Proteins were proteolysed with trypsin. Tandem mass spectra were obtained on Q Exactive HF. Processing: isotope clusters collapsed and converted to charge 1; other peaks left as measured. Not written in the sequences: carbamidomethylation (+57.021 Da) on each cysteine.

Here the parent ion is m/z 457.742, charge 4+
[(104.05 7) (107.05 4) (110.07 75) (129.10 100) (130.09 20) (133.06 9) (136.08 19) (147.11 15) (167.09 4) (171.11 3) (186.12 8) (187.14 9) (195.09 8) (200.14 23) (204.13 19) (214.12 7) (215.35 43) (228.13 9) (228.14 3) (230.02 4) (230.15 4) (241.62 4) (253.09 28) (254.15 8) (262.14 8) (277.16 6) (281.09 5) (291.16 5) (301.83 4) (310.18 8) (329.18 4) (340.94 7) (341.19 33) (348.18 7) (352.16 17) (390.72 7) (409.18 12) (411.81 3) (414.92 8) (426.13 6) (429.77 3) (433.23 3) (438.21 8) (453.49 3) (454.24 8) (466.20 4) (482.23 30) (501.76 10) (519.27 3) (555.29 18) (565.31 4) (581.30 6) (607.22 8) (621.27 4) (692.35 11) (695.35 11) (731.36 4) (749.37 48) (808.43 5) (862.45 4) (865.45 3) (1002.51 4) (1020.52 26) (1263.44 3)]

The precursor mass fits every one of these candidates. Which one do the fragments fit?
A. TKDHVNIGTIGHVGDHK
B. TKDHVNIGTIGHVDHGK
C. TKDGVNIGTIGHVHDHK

Candidate B.

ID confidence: near certain
Ion assignments:
110.07,H immonium
129.10,y1-H2O+
130.09,y1-NH3+
147.11,y1+
167.09,int(GH-CO)
171.11,int(IG)
186.12,y2-H2O+
195.09,int(GH)
200.14,int(NI-CO)
204.13,y2+
214.12,int(VN)
228.13,int(NI)
230.15,b2+
241.62,b4++
253.09,int(DH)
291.16,b5++
329.18,int(GTIG)
341.19,y3+
348.18,b6++
352.16,int(DHV)
409.18,int(GHVD)
433.23,b8++
438.21,y4-H2O+
453.49,p-NH3++++
454.24,a4+
466.20,int(DHVN)
482.23,b4+
501.76,y10-H2O++
555.29,y5+
581.30,b5+
692.35,y6+
695.35,b6+
731.36,y7-H2O+
749.37,y7+
808.43,b7+
862.45,y8+
865.45,b8+
1002.51,y10-H2O+
1020.52,y10+